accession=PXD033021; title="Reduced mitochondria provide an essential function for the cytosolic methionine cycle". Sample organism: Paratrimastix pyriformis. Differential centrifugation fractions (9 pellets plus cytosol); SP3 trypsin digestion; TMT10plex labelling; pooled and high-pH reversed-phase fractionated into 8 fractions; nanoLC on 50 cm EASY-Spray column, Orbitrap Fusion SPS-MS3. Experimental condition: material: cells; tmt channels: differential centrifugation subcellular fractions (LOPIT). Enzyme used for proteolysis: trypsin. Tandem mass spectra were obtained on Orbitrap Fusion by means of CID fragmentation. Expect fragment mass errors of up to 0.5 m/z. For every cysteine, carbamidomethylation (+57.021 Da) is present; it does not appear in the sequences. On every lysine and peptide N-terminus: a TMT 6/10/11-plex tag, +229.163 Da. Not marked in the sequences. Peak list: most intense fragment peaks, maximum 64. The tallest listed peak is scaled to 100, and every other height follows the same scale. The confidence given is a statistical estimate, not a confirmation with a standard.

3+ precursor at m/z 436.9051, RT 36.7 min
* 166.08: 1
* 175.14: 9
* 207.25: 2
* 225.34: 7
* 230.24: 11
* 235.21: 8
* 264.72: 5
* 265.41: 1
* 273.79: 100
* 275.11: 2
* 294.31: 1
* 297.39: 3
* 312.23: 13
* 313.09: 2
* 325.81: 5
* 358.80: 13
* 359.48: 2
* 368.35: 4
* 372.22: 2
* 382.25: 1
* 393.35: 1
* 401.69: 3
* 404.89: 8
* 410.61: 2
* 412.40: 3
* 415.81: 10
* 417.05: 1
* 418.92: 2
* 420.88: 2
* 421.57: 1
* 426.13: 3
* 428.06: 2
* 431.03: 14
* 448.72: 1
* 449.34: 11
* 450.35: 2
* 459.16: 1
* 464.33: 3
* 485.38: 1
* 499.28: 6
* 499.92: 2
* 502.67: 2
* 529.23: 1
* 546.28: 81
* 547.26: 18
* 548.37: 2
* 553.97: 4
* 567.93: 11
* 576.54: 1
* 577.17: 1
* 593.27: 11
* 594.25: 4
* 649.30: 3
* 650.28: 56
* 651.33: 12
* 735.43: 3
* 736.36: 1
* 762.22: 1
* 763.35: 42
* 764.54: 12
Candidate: YAEGIPHHR 99%
Modified residues: only the fixed ones; Theoretical neutral mass: 1307.6938 Da; Error: -0.2 ppm; Matched intensity: 76%; Protein: Serine hydroxymethyltransferase (PAPYR_5925, A0ABQ8UKY6); Protein positions: 89-97; Observed mass: 1307.693 Da; Residues the ladder does not order: Y1-A2
What each peak is:
- 175.14: y1
- 273.79: y4^2+
- 312.23: y2
- 325.81: b4^2+
- 358.80: y6^2+
- 449.34: y3
- 450.35: y3 isotope
- 464.33: b2
- 499.28: b7^2+
- 546.28: y4
- 547.26: y4 isotope
- 567.93: b8^2+
- 593.27: b3
- 594.25: b3 isotope
- 650.28: b4
- 651.33: b4 isotope
- 763.35: b5
- 764.54: b5 isotope